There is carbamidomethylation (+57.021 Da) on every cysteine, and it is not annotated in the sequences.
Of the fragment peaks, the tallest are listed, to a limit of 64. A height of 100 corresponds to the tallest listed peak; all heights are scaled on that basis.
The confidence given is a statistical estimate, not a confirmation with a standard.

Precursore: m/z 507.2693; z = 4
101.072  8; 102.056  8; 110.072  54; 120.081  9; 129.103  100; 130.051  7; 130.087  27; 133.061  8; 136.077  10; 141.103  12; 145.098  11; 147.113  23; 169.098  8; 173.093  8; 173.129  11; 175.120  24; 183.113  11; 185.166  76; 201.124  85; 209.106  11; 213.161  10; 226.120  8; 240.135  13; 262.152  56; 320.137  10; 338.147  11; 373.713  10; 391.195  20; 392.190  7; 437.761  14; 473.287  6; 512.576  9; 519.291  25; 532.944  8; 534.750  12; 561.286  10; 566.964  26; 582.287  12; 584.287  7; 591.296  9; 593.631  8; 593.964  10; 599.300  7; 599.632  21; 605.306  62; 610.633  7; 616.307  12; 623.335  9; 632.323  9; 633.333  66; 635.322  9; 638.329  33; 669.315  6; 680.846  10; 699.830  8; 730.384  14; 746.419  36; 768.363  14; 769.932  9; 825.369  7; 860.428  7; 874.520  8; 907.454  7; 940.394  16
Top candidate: LVDCHRELEKLNKESR
Match probability: 99%
PTMs: only the fixed ones; Theoretical neutral mass: 2025.0426 Da; Mass error: +2.7 ppm; Intensity explained: 47%; Protein: DNA repair protein RAD50 (RAD50, Q92878); Residues: 322-337; Taxon: Homo sapiens; Order taken from the database: H5-E9
Labelled peaks: 102.056 -> imm E; 110.072 -> imm H; 175.120 -> y1; 185.166 -> a2; 213.161 -> b2; 262.152 -> y2; 373.713 -> y6^2; 391.195 -> y3; 437.761 -> y7^2; 519.291 -> y4; 566.964 -> y13^3; 605.306 -> y14^3; 616.307 -> y5-NH3; 633.333 -> y5; 638.329 -> y15^3; 746.419 -> y6; 769.932 -> y12^2; 874.520 -> y7; 907.454 -> y14^2

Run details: The sample under study is from Homo sapiens. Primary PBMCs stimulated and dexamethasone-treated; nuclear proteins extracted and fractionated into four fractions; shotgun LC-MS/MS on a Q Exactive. Sample conditions: material: peripheral blood mononuclear cells; treatment: inflammatory stimulation plus dexamethasone; extract: nuclear proteins; method: Q Exactive LC-MS/MS. Protease used: trypsin. Fragmentation technique: HCD.